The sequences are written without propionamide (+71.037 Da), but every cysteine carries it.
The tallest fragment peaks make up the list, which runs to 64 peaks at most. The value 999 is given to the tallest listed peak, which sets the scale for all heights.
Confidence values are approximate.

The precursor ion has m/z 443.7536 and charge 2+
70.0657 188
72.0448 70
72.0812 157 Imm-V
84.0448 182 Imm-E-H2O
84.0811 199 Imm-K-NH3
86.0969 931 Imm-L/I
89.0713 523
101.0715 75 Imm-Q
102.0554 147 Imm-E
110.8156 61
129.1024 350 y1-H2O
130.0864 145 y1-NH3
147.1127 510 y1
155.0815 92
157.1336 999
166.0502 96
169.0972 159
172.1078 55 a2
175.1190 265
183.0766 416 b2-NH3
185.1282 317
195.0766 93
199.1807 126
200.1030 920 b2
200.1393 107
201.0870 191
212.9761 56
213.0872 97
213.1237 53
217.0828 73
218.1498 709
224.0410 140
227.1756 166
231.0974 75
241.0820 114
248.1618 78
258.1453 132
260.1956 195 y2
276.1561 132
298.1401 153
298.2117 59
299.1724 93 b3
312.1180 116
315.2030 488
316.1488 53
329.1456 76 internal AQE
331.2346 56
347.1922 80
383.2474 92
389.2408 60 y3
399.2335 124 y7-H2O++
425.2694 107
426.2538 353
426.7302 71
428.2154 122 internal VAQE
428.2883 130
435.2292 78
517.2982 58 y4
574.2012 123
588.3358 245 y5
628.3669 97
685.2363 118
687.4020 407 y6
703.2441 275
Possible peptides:
1. AQVAQELK (very high)
PTMs: none
Chemical formula: C38H67N11O13
Theoretical neutral mass: 885.4920 Da
Error: +0.8 ppm
Share of listed intensity explained: 42%
Bonds covered: 6 of 7
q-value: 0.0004
From protein: Mitochondrial ubiquitin ligase activator of NFKB 1 (MUL1, E1BGD5)
Protein positions: 33-40
Protein's organism: Bos taurus
Measured neutral mass: 885.493 Da
Order not shown by the fragments: A1-Q2

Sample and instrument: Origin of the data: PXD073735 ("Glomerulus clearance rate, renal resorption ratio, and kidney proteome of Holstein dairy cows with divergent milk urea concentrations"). The sample material stems from Bos taurus. Sample conditions: strain: German Holstein; material: kidney cortex and medulla; medium: total mixed ration, 15% crude protein. Cleaved with trypsin. Tandem mass spectra were obtained on Q Exactive HF.